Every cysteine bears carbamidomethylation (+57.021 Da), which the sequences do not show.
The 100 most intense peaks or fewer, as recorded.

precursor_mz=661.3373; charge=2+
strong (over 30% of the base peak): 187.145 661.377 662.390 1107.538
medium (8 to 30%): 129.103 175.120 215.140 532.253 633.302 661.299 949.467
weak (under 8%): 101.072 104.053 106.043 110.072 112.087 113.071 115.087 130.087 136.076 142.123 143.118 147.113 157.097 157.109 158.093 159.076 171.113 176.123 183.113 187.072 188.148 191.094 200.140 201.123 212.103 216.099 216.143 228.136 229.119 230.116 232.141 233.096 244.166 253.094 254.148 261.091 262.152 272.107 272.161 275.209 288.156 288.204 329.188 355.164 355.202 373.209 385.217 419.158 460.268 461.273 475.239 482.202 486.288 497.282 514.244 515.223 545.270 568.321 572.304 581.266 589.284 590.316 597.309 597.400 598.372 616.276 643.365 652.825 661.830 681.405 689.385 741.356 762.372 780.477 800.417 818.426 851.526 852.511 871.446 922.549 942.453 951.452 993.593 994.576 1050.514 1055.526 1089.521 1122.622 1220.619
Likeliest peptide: TLGTMEVEGEKK, near certain
PTMs: none | Calculated mass: 1320.6595 Da | Explained intensity: 42% | Backbone bonds with an ion: 10 of 11 | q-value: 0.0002 | From protein: Secreted protein (SRIMR7_14805, A0ABY3YZE5) | Position in protein: 286-297 | Protein's organism: Streptomyces rimosus | Precursor neutral mass: 1320.660 Da | Stretches of unproven order: G9-E10
Interpreted peaks:
- 104.053: imm(M)
- 129.103: y1-H2O
- 130.087: y1-NH3
- 143.118: int(LG-CO)
- 147.113: y1
- 159.076: int(GT)
- 171.113: int(LG)
- 187.072: int(EG)
- 187.145: a2
- 188.148: a2 isotope
- 201.123: int(EV-CO)
- 215.140: b2
- 216.143: b2 isotope
- 229.119: int(EV)
- 233.096: int(TM)
- 244.166: a3
- 254.148: b3-H2O
- 261.091: int(ME)
- 272.161: b3
- 275.209: y2
- 355.202: b4-H2O
- 373.209: b4
- 419.158: int(GTME)
- 461.273: y4
- 475.239: y8++
- 545.270: y10-H2O++
- 572.304: y5-H2O
- 590.316: y5
- 652.825: p-NH3++
- 689.385: y6
- 800.417: y7-H2O
- 818.426: y7
- 949.467: y8
- 1050.514: y9
- 1089.521: y10-H2O
- 1107.538: y10
- 1220.619: y11

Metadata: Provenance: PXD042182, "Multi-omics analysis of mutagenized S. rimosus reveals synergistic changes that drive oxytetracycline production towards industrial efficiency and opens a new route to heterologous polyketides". Sample from Streptomyces rimosus subsp. rimosus. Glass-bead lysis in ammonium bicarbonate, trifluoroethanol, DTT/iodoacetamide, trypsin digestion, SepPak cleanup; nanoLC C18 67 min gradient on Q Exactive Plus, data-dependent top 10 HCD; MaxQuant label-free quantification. Proteolytic enzyme: trypsin. Fragment peaks have been charge-reduced to 1+ wherever their charge could be determined.